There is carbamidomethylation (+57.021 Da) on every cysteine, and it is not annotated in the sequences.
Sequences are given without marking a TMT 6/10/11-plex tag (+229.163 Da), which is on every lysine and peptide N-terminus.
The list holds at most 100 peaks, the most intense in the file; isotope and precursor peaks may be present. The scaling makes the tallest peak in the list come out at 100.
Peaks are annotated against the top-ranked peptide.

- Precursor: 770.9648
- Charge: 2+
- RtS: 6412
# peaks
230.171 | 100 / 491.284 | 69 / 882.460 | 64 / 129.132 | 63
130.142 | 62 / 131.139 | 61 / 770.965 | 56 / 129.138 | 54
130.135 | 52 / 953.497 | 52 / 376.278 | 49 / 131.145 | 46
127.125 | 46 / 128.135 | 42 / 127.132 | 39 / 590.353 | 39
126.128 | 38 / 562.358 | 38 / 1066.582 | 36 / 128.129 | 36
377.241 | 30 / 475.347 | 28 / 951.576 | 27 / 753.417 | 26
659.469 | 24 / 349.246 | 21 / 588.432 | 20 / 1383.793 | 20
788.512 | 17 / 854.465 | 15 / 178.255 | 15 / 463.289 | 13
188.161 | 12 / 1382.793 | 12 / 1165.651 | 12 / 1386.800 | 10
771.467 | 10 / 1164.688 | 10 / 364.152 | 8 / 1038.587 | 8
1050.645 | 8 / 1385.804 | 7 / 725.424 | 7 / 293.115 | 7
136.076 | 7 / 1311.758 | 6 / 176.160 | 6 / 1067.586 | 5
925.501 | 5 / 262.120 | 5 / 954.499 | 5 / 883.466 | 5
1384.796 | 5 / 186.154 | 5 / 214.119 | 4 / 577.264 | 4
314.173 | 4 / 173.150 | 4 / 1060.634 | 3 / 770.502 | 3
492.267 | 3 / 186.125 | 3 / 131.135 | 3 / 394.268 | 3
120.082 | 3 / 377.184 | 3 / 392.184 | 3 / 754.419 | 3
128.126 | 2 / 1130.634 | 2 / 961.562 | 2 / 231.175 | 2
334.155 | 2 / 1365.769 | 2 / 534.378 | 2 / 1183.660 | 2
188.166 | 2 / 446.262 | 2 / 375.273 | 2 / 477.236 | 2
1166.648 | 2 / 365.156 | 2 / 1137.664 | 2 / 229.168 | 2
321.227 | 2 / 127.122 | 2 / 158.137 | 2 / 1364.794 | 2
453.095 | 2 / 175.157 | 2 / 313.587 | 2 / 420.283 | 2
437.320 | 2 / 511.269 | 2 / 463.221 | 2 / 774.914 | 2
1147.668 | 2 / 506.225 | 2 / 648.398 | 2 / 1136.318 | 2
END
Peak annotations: 376.278 y1 | 475.347 y2 | 588.432 y3 | 659.469 y4 | 788.512 y5 | 951.576 y6 | 1050.645 y7 | 1164.688 y8 | 377.241 b1 | 491.284 b2 | 590.353 b3 | 753.417 b4 | 882.460 b5 | 953.497 b6 | 1066.582 b7 | 1165.651 b8 | 1147.668 y8-NH3 | 349.246 a1 | 463.289 a2 | 562.358 a3 | 725.424 a4 | 854.465 a5 | 925.501 a6 | 1038.587 a7 | 1137.664 a8 | 770.965 prec^2+ | 186.125 internal NV-CO | 214.119 internal NV | 293.115 internal YE | 314.173 internal EAL | 364.152 internal YEA | 377.184 internal NVY | 392.184 internal VYE | 463.221 internal VYEA | 477.236 internal YEAL | 506.225 internal NVYE | 120.082 imm F | 136.076 imm Y | 230.171 cleaved tag | 126.128 reporter ion | 127.122 reporter ion | 127.125 reporter ion | 127.132 reporter ion | 128.126 reporter ion | 128.129 reporter ion | 128.135 reporter ion | 129.132 reporter ion | 129.138 reporter ion | 130.135 reporter ion | 130.142 reporter ion | 131.135 reporter ion | 131.139 reporter ion | 131.145 reporter ion | 231.175 cleaved tag 13C | 365.156 internal YEA 13C | 754.419 b4 13C | 771.467 prec^2+ 13C | 883.466 b5 13C | 954.499 b6 13C | 1067.586 b7 13C | 1166.648 b8 13C
Proposed sequence: FNVYEALVK (confidence 99%)
Elemental formula: C68[13C]8H119N13[15N]2O18
Explained intensity: 89%
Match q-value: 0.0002
Protein: Transcriptional repressor, CopY family (Dhaf_1935, B8FR60)
Residues: 64-72
Species: Desulfitobacterium hafniense
Observed mass: 1539.915 Da
Residues whose order the peaks leave open: none

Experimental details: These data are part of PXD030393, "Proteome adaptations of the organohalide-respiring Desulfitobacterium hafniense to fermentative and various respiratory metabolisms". The material is from Desulfitobacterium hafniense DCB-2. The sample: strain: DCB-2; material: cells; extract: OFF-Gel peptide fraction; fraction: 07. The enzyme used for digestion was trypsin. Mass spectrometer: Orbitrap Fusion Lumos. Fragmentation method: HCD.